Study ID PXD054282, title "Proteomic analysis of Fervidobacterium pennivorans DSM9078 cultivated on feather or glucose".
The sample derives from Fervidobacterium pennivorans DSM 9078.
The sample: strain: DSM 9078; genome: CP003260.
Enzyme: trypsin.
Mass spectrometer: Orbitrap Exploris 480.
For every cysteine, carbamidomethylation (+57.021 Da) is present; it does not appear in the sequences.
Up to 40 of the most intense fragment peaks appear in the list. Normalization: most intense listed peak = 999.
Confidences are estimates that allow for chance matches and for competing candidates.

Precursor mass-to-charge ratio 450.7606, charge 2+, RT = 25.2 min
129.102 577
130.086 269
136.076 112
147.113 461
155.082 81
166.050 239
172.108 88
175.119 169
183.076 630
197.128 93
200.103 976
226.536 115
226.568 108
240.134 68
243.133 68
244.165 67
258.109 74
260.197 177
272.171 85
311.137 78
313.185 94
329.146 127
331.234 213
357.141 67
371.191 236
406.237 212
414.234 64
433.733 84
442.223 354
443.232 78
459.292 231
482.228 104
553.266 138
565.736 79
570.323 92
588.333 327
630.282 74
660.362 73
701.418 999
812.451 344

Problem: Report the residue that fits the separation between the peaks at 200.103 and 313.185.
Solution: The interval measures 113.082 and matches leucine or isoleucine (L/I), residue mass 113.084.

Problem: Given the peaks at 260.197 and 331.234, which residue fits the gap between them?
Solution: gap=71.037; residue=alanine (A); residue mass=71.037

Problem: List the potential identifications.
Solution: AQLEQAIK, probability 99%

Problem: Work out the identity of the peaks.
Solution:
- 129.102: y1-18
- 130.086: y1-17
- 147.113: y1
- 172.108: a2
- 183.076: b2-17
- 200.103: b2
- 243.133: internal-LE
- 258.109: internal-EQ
- 260.197: y2
- 311.137: internal-EQA-18
- 313.185: b3
- 329.146: internal-EQA
- 331.234: y3
- 371.191: internal-QLE
- 406.237: y7-18(2+)
- 459.292: y4
- 553.266: b5-17
- 570.323: y5-18
- 588.333: y5
- 701.418: y6
- 812.451: y7-17

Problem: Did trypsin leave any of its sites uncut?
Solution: None were missed.

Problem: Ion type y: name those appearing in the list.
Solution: y1, y2, y3, y4, y5 and y6.

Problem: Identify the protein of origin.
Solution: Glycoside hydrolase (Ferpe_1204, H9UCP9), residues 161 to 168.